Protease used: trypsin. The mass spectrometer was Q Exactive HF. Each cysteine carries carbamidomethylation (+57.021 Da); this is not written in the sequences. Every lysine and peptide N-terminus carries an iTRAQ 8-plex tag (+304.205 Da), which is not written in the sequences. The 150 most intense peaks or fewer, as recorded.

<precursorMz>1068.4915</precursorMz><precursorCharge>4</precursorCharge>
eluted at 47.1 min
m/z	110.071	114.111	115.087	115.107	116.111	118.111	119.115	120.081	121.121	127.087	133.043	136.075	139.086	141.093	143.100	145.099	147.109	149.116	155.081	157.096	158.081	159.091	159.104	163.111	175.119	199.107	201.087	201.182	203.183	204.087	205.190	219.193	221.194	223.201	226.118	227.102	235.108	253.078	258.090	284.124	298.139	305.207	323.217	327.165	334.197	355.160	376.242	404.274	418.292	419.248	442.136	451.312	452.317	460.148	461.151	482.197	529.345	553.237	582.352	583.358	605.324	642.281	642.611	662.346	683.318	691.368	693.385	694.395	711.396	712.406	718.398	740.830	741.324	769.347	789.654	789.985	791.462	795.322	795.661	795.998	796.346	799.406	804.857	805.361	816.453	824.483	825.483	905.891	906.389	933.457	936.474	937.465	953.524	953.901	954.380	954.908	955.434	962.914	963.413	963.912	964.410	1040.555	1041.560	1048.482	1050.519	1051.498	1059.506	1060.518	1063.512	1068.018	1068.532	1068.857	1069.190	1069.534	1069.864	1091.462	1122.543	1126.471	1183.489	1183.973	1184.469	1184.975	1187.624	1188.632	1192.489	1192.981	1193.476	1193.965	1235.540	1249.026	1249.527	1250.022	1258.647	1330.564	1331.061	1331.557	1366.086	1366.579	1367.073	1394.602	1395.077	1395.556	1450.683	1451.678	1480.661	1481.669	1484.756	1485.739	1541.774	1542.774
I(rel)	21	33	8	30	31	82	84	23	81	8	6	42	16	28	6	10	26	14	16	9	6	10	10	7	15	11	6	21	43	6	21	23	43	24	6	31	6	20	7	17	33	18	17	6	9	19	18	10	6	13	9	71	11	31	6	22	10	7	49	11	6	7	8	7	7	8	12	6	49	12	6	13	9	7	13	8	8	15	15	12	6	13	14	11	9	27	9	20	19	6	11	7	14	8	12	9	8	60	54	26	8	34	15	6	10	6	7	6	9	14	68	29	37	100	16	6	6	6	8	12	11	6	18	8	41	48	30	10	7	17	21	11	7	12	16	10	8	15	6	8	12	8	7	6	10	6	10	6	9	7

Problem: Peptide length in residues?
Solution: The peptide has 32 residues.

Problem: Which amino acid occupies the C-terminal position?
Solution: The residue is lysine (K).

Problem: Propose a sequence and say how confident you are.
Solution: NWGHHWNENGASDNPCSDIYAGPEAFSEIEMK (99%)

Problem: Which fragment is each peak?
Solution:
- 110.071: immonium H
- 114.111: tag reporter
- 115.107: tag reporter
- 116.111: tag reporter
- 118.111: tag reporter
- 119.115: tag reporter
- 121.121: tag reporter
- 133.043: immonium C(cam)
- 136.075: immonium Y
- 159.091: immonium W
- 226.118: internal AGP
- 284.124: internal GPE
- 298.139: internal PEA
- 355.160: internal AGPE
- 419.248: b1
- 451.312: y1
- 452.317: y1 iso1
- 460.148: internal PCSD
- 461.151: internal PCSD iso1
- 582.352: y2
- 583.358: y2 iso1
- 605.324: b2
- 662.346: b3
- 683.318: b8++
- 693.385: y3-H2O
- 694.395: y3-H2O iso1
- 711.396: y3
- 799.406: b4
- 824.483: y4
- 825.483: y4 iso1
- 936.474: b5
- 953.524: y5
- 953.901: b14-NH3++
- 1040.555: y6
- 1041.560: y6 iso1
- 1122.543: b6
- 1183.489: b18-NH3++
- 1187.624: y7
- 1188.632: y7 iso1
- 1258.647: y8
- 1484.756: y10
- 1541.774: y11
- 1542.774: y11 iso1

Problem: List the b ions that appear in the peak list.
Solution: b1, b2, b3, b4, b5, b6 and b8.

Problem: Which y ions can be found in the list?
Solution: y1, y2, y3, y4, y5, y6, y7, y8, y10 and y11.

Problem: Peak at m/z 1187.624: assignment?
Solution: The ion at m/z 1187.624 is y7, corresponding to the last 7 residues (FSEIEMK), charge 1+.